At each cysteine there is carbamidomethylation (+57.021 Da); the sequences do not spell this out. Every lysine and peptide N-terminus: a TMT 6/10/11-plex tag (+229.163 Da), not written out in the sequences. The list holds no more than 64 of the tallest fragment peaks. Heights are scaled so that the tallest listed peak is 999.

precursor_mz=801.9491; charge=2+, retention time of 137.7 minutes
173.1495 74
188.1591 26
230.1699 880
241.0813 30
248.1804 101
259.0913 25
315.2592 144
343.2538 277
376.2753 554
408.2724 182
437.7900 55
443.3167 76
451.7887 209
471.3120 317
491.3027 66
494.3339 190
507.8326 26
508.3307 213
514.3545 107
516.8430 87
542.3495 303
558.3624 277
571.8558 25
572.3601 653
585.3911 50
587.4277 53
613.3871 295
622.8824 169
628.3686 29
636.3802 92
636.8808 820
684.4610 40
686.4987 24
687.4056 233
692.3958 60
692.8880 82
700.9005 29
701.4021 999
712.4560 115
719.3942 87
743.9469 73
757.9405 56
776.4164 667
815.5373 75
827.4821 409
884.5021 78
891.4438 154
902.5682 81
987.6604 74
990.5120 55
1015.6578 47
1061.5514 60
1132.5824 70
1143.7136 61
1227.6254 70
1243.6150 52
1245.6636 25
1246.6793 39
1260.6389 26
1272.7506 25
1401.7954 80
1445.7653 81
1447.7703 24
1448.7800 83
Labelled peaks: 376.2753 -> y1; 491.3027 -> y2; 719.3942 -> y4; 776.4164 -> y5; 891.4438 -> y6; 990.5120 -> y7; 1061.5514 -> y8; 1132.5824 -> y9; 1260.6389 -> y10; 343.2538 -> b1; 471.3120 -> b2; 542.3495 -> b3; 613.3871 -> b4; 712.4560 -> b5; 827.4821 -> b6; 884.5021 -> b7; 1227.6254 -> b10; 1243.6150 -> y10-NH3; 315.2592 -> a1; 443.3167 -> a2; 514.3545 -> a3; 585.3911 -> a4; 684.4610 -> a5; 230.1699 -> whole tag
Hits:
1. LQAAVDGPMDK: 0.99
Modified residues: only the fixed ones
Formula: C64[13C]8H121N15[15N]2O21S
Precursor error: -1.0 ppm
Bonds covered: 9 of 10
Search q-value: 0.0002
Protein's organism: Homo sapiens
Measured neutral mass: 1601.884 Da
Order not shown by the fragments: P8-M9

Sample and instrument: Material from Homo sapiens was analysed. Digestion enzyme: trypsin. MS instrument: Q Exactive | fragmentation: HCD.